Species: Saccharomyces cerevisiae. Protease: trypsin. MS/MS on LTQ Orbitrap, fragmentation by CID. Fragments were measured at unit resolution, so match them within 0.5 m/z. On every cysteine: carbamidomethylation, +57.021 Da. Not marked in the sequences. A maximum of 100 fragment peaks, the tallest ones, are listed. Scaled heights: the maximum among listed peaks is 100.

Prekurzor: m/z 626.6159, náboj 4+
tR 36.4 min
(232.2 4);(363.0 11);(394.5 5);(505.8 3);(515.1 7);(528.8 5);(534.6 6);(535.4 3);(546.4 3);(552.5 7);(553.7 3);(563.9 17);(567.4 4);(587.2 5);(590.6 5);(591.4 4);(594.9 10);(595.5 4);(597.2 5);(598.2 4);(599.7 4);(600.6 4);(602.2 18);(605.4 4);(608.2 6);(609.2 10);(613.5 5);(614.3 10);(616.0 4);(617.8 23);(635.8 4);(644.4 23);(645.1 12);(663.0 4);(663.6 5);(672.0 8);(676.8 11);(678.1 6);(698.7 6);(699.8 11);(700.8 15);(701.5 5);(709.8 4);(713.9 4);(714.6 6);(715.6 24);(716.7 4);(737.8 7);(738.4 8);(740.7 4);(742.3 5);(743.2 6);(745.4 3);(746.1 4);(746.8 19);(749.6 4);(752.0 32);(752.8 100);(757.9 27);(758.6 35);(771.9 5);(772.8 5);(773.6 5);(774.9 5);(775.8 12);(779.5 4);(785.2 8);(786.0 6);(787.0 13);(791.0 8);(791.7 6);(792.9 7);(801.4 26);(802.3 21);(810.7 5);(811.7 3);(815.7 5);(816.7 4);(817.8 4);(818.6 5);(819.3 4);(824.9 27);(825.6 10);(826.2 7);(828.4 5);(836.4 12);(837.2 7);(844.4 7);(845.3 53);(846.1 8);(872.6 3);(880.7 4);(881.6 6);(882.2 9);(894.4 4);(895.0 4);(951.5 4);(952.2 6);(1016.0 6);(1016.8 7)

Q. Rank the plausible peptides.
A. VK(+4)QLENVSSNIVK(+4)NAEQHNLVK(+4) (confidence 99%)

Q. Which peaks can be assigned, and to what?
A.
363.0,y3
614.3,y5
742.3,y6
594.9,y10++
644.4,y11++
700.8,y12++
757.9,y13++
801.4,y14++
845.3,y15++
563.9,y15+++
602.2,b5
609.2,b11++
752.0,b20+++
785.2,b21+++
715.6,y19+++ or b13-H2O++

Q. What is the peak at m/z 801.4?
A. The peak at m/z 801.4 is y14++: the last 14 residues (SNIVKNAEQHNLVK), charge 2+.